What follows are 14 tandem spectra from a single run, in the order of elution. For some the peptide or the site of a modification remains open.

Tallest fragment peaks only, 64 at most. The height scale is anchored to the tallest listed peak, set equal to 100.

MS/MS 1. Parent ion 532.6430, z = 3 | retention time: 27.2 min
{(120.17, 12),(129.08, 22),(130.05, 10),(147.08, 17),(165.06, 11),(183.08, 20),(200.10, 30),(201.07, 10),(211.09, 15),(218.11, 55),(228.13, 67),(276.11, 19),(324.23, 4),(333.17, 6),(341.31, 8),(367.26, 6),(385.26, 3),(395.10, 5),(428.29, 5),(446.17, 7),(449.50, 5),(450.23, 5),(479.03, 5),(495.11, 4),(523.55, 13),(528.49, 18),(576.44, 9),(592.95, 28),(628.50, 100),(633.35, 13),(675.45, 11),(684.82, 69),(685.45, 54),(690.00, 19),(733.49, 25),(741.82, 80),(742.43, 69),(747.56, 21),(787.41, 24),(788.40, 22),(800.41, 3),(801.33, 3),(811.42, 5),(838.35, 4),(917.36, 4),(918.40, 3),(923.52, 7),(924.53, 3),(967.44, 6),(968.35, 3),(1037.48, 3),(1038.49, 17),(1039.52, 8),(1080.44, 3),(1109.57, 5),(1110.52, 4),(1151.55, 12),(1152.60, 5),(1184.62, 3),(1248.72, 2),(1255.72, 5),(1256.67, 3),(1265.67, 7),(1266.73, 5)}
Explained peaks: y11 2+ (628.50); y13 2+ (741.82); y12 2+ (684.82); b2 (228.13); y2 (218.11); a2 or y2-H2O (200.10); y10 2+ (592.95); y1-H2O (129.08); b12 2+ (690.00); y9 2+ (528.49); y9-NH3 (1038.49); y1 (147.08); b2-NH3 (211.09); y9-NH3 isotope (1039.52); y4 (446.17); y3 (333.17); y8 2+ (479.03); y11 (1255.72); y4-H2O (428.29); b3-NH3 (324.23); y13 3+ (495.11); y10 (1184.62); y11 isotope (1256.67); y7 (800.41)
Interpretation: INIAEVRKPELDAK (confidence 99%)
Monoisotopic mass: 1594.9043 Da | Explained intensity: 56% | Specificity: one end was not made by the enzyme

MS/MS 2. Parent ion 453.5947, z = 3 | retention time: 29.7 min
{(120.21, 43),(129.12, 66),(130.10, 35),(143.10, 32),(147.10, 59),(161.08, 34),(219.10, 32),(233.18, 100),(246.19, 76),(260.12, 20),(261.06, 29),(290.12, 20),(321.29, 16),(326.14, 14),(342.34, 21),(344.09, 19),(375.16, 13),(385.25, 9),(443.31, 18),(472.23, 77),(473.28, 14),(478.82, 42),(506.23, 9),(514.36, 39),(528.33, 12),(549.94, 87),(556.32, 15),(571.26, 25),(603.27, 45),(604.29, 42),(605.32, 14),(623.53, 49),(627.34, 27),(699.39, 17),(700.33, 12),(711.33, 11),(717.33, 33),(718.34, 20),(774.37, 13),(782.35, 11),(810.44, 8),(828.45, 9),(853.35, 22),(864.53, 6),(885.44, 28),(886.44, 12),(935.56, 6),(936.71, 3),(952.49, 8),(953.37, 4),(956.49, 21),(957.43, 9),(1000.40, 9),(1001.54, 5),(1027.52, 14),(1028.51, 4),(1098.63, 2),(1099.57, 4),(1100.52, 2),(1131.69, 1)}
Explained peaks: a2 (233.18); y11 2+ (549.94); y4 (472.23); y2 (246.19); y1-H2O (129.12); y1 (147.10); y12 2+ (623.53); F immonium (120.21); y9 2+ (478.82); y10 2+ (514.36); b2 (261.06); y8 (885.44); y5 (571.26); y9 (956.49); y8 2+ (443.31); y6 (699.39); y4 isotope (473.28); y10 (1027.52); y3 (375.16); y8 isotope (886.44); b4-H2O (385.25); y7 (828.45); y9 isotope (957.43); y7-H2O (810.44); y10 isotope (1028.51); y11 (1098.63)
Interpretation: LFAAAGQ(+0.98)KVPEVK (confidence 98%)
Monoisotopic mass: 1357.7606 Da | Explained intensity: 60%

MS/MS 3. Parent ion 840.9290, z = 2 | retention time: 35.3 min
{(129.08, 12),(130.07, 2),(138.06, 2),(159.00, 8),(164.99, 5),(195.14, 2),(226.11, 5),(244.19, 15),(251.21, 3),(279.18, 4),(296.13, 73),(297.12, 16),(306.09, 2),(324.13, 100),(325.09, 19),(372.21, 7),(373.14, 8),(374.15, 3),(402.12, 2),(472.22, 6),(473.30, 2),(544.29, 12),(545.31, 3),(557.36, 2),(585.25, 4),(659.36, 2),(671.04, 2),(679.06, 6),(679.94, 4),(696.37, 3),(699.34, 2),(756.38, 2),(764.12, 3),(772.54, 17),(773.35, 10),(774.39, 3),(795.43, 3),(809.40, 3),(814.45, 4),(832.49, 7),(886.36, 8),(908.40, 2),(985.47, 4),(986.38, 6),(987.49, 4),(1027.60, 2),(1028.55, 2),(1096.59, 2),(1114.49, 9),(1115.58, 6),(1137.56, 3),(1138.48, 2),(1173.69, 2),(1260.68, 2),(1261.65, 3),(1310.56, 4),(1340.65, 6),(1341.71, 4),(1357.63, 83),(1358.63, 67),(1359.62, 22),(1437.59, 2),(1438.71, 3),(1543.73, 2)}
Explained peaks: -
Interpretation: no peptide assigned

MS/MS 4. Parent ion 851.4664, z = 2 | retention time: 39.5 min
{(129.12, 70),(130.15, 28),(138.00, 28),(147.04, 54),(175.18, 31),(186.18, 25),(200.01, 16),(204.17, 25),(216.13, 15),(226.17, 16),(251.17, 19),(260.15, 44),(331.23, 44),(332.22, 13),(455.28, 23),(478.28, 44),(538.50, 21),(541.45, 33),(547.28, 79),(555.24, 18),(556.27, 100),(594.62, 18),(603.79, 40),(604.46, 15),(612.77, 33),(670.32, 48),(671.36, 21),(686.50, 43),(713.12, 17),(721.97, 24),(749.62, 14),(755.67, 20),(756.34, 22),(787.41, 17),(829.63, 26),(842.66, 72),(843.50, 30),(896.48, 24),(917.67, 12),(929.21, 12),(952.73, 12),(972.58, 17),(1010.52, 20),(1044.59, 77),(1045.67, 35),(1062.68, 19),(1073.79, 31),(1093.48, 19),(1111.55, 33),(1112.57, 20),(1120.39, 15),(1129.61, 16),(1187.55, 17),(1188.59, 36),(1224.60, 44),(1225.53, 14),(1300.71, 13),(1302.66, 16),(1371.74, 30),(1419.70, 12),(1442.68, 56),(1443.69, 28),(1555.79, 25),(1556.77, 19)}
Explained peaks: b5 (556.27); p-H2O 2+ (842.66); a1 (129.12); b13 (1442.68); y1 (147.04); b6 (670.32); y3 (331.23); b11 (1224.60); y4 (478.28); y2 (260.15); b12 2+ (686.50); b10 (1111.55); b11 2+ (612.77); b12 (1371.74); b13 isotope (1443.69); b14 (1555.79); b8 (896.48); b13 2+ (721.97); b4 (455.28); b6 isotope (671.36); b9 (1010.52); b10 isotope (1112.57); b14 isotope (1556.77); b10-H2O (1093.48); y10-NH3 (1129.61); b11 isotope (1225.53)
Interpretation: RQAVTNPQ(+0.98)NTLFAIK (confidence 70%); RQAVTNPQN(+0.98)TLFAIK (confidence 15%); RQAVTN(+0.98)PQNTLFAIK (confidence 10%)

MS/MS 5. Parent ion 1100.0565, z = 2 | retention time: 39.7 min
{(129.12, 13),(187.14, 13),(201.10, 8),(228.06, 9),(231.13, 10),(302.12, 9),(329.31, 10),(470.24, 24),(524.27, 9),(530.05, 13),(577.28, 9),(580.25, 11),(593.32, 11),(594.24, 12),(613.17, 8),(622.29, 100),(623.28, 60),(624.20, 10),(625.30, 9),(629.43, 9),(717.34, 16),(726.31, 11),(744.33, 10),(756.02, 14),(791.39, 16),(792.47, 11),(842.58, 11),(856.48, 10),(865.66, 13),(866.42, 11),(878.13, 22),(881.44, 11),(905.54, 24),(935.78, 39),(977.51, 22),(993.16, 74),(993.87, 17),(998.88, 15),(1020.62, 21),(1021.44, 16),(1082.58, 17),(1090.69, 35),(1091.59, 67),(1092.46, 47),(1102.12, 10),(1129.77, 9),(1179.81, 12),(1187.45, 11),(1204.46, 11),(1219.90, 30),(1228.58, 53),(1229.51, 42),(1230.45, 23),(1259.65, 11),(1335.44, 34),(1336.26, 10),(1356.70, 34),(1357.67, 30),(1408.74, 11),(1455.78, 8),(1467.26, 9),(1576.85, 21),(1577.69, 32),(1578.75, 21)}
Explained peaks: y18 2+ (993.16); y10 (1091.59); y11 (1228.58); y10 isotope (1092.46); y11 isotope (1229.51); y17 2+ (935.78); y12 (1356.70); y12 isotope (1357.67); y8 (905.54); y16 2+ (878.13); y9 (1020.62); y9 isotope (1021.44); y7 (791.39); a2 (187.14); b7-H2O (726.31); y15 2+ (842.58); b13 (1408.74); b7 (744.33); y3 (329.31); a3 (302.12); y5 (577.28); y13 (1455.78)
Interpretation: TLN(+0.98)DAVEVKHADNTLTFGPR (confidence 95%)
Monoisotopic mass: 2198.0968 Da | Explained intensity: 43%

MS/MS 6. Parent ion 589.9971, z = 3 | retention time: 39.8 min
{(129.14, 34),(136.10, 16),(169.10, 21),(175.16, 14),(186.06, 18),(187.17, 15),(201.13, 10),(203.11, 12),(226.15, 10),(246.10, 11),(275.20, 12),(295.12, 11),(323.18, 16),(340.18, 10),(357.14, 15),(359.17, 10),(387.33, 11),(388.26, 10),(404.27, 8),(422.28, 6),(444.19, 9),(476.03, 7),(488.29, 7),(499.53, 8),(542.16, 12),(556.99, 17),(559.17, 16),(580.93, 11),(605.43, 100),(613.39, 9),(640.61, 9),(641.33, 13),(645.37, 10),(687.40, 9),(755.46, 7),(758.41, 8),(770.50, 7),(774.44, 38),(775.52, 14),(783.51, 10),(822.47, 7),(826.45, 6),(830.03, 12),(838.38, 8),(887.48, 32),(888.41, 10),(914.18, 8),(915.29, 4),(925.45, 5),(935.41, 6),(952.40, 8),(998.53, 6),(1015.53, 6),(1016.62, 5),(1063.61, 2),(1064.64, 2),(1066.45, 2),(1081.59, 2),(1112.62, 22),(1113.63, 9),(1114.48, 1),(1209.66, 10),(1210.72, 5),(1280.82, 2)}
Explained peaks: y11 2+ (605.43); y7 (774.44); y1-H2O (129.14); y8 (887.48); y10 (1112.62); b2-NH3 (169.10); b2 (186.06); y10 2+ (556.99); b5 (559.17); b3 (357.14); y7 isotope (775.52); b12 2+ or y12 2+ (641.33); y2 (275.20); b5-NH3 (542.16); y11 (1209.66); y8 isotope (888.41); y3 (388.26); b3-NH3 (340.18); y6 (687.40); y8 2+ (444.19); y10 isotope (1113.63); b4 (488.29); y9 (1015.53); y9-NH3 (998.53); y11 isotope (1210.72); y9 isotope (1016.62); y12 (1280.82); b10 (1081.59)
Interpretation: GQK(+43.01)MAPPQISAEVLKK (confidence 85%)
Monoisotopic mass: 1766.9713 Da | Explained intensity: 60%

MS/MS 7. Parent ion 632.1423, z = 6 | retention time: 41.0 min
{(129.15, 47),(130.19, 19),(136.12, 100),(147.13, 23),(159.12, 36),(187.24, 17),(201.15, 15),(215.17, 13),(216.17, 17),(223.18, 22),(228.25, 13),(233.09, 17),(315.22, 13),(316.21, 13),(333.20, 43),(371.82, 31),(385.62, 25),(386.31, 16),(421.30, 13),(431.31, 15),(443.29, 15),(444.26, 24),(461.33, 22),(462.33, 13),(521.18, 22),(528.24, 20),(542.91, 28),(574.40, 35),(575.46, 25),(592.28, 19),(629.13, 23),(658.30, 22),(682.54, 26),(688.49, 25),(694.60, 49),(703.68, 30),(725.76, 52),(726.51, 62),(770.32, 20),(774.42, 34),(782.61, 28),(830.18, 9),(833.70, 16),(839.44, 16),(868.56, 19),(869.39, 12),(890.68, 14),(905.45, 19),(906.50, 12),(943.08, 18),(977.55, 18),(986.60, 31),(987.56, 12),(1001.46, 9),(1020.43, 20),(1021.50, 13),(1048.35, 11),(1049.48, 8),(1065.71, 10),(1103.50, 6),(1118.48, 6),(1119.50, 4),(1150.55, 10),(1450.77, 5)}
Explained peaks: Y immonium (136.12); y13 2+ (725.76); y1-H2O (129.15); y2 (333.20); W immonium (159.12); y4 (574.40); y6 (774.42); b18 2+ (986.60); b19 3+ (703.68); y14 2+ (782.61); b10 2+ (542.91); y12 2+ (682.54); b7 2+ (385.62); y3-NH3 (444.26); y1 (147.13); a2 (223.18); b18 3+ (658.30); y3 (461.33); b5-H2O (528.24); b7 (770.32); y8 (1020.43); b11 2+ (592.28); y7 (905.45); b17 2+ (943.08); b18-H2O 2+ (977.55); b2-H2O (233.09); y22 3+ or y15 2+ (839.44); y3-H2O (443.29); y8 isotope (1021.50); y2-NH3 (316.21); y2-H2O (315.22); y7 isotope (906.50); y19 2+ (1065.71); y13 (1450.77)
Interpretation: YSAHSSHVTNVSFTHNDSHLISTGGKDMSIIQWK selected as M+3 (confidence 90%); YSAHSSHVTNVSFTHN(+0.98)DSHLISTGGKDMSIIQWK selected as M+2 (confidence 5%)
Monoisotopic mass: 3783.8064 Da | Explained intensity: 63%

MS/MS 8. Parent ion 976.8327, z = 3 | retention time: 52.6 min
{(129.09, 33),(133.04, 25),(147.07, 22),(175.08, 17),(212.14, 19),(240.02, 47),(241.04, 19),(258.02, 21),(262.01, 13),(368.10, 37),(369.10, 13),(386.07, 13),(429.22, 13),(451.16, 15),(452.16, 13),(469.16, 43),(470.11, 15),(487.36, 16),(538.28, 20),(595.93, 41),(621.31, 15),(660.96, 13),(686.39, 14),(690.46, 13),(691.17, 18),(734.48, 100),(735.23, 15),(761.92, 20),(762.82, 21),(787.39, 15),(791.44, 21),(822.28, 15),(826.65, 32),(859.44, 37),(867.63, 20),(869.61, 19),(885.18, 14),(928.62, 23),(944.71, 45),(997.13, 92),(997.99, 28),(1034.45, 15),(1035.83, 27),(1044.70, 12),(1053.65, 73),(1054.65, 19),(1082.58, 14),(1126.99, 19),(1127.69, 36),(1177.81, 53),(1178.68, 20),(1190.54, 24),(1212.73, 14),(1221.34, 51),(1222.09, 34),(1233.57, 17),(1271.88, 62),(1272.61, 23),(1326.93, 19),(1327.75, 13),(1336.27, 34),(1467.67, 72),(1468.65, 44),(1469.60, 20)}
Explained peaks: y13 2+ (734.48); y19 2+ (997.13); y20 2+ (1053.65); y13 (1467.67); y24 2+ (1271.88); y22 2+ (1177.81); y23 2+ or b23 2+ (1221.34); b2-H2O (240.02); y13 isotope (1468.65); b4-H2O or y4-H2O (469.16); b3-H2O (368.10); y7 (859.44); y1-H2O (129.09); y15 2+ (826.65); y1 (147.07); b2 (258.02); y9 2+ (538.28); b17-H2O 2+ (867.63); y21 2+ (1126.99); y11 (1233.57); y4 (487.36); b7 (822.28); b3-H2O isotope (369.10); b3 (386.07); y20-H2O 2+ (1044.70)
Interpretation: EQQTSTFLGNGIAIPHGTTDTRDQVLK selected as M+1 (confidence 80%)

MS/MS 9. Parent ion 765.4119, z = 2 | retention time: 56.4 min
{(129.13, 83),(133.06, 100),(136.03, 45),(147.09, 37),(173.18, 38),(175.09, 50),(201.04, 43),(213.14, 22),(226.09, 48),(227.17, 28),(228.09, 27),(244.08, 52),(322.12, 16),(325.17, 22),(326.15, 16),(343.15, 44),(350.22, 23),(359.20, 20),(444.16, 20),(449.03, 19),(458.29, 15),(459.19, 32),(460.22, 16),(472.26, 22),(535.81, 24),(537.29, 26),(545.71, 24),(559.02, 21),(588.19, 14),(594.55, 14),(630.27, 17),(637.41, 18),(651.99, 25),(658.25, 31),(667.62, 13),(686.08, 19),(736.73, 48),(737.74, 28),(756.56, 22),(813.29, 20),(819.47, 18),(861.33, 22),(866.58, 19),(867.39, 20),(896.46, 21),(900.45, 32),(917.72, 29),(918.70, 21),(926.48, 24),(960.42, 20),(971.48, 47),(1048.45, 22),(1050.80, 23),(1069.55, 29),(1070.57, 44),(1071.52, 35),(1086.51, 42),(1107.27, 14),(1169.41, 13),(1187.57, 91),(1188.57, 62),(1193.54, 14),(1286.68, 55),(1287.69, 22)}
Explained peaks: y11 (1187.57); y11 isotope (1188.57); y12 (1286.68); b2 (244.08); y1 (175.09); b2-H2O (226.09); y9 (971.48); b3 (343.15); y10 (1086.51); y8 (900.45); y6 (658.25); y10-NH3 (1069.55); b9-NH3 (926.48); b9 2+ (472.26); b3-H2O (325.17); y12 isotope (1287.69); p-H2O 2+ (756.56); y3 (359.20); b4 (444.16); b6 (630.27); y4 (458.29); y11 2+ (594.55)
Interpretation: N(+0.98)KVTDAEIAEVLAR (confidence 98%)
Monoisotopic mass: 1528.8097 Da | Explained intensity: 40%

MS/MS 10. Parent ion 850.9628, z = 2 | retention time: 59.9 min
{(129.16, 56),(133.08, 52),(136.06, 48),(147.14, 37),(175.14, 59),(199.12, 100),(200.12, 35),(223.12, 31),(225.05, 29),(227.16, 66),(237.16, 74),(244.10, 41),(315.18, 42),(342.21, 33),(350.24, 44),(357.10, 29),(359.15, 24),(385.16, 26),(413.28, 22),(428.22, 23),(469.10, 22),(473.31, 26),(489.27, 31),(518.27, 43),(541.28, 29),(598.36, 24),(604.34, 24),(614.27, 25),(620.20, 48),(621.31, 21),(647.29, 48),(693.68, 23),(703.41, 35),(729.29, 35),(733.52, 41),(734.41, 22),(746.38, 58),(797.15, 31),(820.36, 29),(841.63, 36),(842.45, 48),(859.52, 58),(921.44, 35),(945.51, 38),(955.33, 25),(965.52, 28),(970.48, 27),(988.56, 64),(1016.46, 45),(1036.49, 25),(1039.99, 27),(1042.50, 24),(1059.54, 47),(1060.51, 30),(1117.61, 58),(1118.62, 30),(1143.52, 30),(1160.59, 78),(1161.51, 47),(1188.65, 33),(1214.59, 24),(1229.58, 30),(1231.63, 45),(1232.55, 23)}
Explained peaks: a2 (199.12); y10 (1160.59); b2 (227.16); y8 (988.56); y1 (175.14); y6 (746.38); y7 (859.52); y5 (647.29); y9 (1059.54); y10 isotope (1161.51); y11 (1231.63); y4 (518.27); b3 (342.21); y9 isotope (1060.51); b5 (541.28); y8-H2O (970.48); b10-H2O (1036.49); a6 (614.27); b9 (955.33); y11-NH3 (1214.59); y9-NH3 (1042.50); y11 isotope (1232.55)
Interpretation: LIDQATAEIVETAK(+43.01)R (confidence 90%)
Monoisotopic mass: 1699.9105 Da | Explained intensity: 40%

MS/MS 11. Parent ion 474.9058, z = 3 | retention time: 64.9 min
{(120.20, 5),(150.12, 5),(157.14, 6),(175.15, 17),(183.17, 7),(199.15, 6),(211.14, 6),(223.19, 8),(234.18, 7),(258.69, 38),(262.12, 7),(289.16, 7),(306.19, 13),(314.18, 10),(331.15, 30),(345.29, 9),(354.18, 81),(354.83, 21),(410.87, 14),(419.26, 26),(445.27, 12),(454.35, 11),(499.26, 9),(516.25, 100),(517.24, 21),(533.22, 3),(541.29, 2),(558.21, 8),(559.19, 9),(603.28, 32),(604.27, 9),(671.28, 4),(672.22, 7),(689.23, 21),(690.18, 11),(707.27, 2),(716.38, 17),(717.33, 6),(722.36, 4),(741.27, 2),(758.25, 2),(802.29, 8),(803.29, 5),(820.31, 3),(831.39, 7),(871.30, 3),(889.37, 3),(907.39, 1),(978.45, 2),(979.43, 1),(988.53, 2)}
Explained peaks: y4 (516.25); b5 2+ (354.18); y4 2+ (258.69); y5 (603.28); b2 (331.15); y3 (419.26); b5-H2O (689.23); y4 isotope (517.24); y1 (175.15); y6 (716.38); b6 2+ (410.87); y2 (306.19); b3 or b7-H2O 2+ (445.27); b5-H2O isotope (690.18); b7 2+ (454.35); b2-NH3 (314.18); b9 2+ (559.19); y5 isotope (604.27); y4-NH3 (499.26); b5-H2O 2+ (345.29); b6-H2O (802.29); b3 2+ (223.19); y7 (831.39); y2-NH3 (289.16); y1-H2O (157.14); y6 isotope (717.33); b6-H2O isotope (803.29); F immonium (120.20); b7-H2O (889.37); b6 (820.31); b5 (707.27); y8 (978.45); y8 isotope (979.43); b7 (907.39)
Interpretation: (+43.01)-MRNFDLSPLMR (confidence 90%)
Monoisotopic mass: 1421.6908 Da | Explained intensity: 85%

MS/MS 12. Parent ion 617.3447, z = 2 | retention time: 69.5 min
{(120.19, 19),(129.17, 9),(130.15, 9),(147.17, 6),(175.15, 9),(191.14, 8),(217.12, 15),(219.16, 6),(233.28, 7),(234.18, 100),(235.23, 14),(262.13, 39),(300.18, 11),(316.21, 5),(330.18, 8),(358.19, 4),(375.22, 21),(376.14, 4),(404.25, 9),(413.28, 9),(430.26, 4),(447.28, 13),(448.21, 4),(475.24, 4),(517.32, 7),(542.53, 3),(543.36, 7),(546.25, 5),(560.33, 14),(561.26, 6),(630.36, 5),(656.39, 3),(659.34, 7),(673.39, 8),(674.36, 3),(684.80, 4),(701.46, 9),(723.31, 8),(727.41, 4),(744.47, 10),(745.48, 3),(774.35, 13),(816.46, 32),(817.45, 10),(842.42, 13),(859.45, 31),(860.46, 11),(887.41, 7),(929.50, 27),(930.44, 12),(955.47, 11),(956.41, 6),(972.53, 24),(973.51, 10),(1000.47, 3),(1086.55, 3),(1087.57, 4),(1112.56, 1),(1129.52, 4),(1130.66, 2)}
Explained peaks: -
Interpretation: none found

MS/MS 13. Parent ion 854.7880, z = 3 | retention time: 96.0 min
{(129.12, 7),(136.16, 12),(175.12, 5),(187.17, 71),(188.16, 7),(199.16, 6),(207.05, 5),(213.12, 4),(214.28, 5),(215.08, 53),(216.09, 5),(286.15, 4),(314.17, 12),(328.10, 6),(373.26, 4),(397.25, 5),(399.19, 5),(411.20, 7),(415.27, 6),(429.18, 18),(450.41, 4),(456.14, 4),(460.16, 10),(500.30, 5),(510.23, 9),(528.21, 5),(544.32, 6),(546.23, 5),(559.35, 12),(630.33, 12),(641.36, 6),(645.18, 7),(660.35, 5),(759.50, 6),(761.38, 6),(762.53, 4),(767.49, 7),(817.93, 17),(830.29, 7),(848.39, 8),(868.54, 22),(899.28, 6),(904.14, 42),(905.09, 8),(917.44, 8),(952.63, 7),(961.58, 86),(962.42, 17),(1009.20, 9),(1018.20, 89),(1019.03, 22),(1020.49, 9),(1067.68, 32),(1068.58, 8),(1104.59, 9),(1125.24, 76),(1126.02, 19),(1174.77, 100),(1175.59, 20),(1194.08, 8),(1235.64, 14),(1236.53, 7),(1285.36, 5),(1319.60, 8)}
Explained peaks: -
Interpretation: unknown

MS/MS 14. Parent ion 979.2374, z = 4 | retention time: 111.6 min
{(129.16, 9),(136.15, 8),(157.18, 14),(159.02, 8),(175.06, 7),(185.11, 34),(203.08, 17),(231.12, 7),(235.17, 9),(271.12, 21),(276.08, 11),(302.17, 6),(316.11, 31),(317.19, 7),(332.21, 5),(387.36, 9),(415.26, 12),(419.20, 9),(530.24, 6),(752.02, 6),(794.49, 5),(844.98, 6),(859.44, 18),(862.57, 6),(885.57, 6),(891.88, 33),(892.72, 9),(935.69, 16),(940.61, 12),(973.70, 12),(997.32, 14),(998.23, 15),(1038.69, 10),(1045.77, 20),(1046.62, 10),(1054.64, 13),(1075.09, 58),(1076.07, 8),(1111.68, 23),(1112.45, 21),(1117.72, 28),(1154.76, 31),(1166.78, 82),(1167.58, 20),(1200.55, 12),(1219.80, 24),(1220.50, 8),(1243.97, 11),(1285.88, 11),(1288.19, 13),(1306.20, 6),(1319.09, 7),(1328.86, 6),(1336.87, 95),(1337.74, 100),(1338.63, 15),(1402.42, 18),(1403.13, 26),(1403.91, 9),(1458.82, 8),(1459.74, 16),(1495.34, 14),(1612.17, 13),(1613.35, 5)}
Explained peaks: y24 2+ (1336.87); b2 (185.11); y24 3+ (891.88); b3 (316.11); y22 2+ (1219.80); y28 3+ or y19-NH3 2+ (1045.77); y25 2+ (1402.42); y23 3+ (859.44); a2 or y1-H2O (157.18); y18 2+ or y9-H2O (997.32); y23 2+ (1288.19); b4 (415.26); y26 2+ (1458.82); y1 (175.06); y3 2+ (231.12)
Interpretation: IAMVFQSFALMPHMTVLDNTAFGMELAGINAEERR selected as M+3 (confidence 60%); IAMVFQSFALMPHMTVLDN(+0.98)TAFGMELAGINAEERR selected as M+2 (confidence 15%); IAMVFQSFALMPHMTVLDNTAFGMELAGIN(+0.98)AEERR selected as M+2 (confidence 10%)

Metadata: The enzyme used for digestion was trypsin. Precursors were fragmented using HCD; instrument: Orbitrap Fusion. Fragment tolerance: 0.5 m/z.